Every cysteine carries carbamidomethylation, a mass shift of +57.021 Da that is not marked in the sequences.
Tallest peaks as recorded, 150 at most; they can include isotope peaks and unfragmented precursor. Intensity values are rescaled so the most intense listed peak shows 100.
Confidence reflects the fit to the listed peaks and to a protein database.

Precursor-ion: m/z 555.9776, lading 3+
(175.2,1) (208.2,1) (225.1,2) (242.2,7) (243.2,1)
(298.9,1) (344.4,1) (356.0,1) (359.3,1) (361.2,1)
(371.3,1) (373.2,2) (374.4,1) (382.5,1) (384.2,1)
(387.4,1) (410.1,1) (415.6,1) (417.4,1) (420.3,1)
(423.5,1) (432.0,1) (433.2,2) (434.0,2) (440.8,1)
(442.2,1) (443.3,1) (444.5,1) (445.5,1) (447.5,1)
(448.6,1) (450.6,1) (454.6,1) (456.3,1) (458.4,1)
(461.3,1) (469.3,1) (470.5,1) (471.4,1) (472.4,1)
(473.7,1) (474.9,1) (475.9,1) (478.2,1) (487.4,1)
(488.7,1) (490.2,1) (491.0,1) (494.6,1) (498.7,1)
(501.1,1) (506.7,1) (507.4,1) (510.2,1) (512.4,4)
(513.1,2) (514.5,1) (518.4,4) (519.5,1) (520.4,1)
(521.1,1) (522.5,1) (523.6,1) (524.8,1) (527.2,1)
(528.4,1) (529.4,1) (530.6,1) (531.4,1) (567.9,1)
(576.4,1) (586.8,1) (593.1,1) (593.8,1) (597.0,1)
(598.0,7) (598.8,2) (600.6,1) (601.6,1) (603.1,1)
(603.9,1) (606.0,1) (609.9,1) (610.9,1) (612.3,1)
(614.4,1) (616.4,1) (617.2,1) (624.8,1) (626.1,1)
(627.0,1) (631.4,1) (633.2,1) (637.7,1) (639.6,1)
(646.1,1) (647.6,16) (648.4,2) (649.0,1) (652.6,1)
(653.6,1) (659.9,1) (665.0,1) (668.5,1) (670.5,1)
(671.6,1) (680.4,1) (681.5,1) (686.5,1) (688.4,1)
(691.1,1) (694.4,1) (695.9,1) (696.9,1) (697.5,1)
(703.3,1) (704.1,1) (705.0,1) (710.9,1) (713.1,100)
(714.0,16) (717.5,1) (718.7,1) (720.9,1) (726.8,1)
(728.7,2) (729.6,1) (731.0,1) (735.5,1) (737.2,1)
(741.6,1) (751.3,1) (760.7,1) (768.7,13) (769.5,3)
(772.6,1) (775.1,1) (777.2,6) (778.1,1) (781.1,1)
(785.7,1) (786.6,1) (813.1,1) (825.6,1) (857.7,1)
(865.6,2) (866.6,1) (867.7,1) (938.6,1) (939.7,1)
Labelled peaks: 728.7 is y6, 865.6 is y7, 598.0 is y10++, 647.6 is y11++, 713.1 is y12++, 777.2 is y13++, 518.4 is y13+++, 242.2 is b2, 768.7 is y13-NH3++, 225.1 is b2-NH3, 729.6 is y6 isotope, 866.6 is y7 isotope
Call: IQMVDTIHQLQALR - 0.99
Chemical formula: C72H124N22O21S
Bond coverage: 6 of 13
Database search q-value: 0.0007
Protein match: malate synthase (MS-ICL, Q8LPA6)
Residues: 696-709
Measured neutral mass: 1664.911 Da
Order not shown by the fragments: D5-I7, Q9-R14

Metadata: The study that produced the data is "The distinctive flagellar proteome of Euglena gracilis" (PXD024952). The analysed material came from Euglena gracilis. Sample details: strain: Z1; medium: Hutner's medium; material: flagellar fraction. Cleaved with trypsin. Spectra were recorded on LTQ Orbitrap Velos using CID fragmentation. Fragment masses are of low resolution, good to about 0.5 m/z.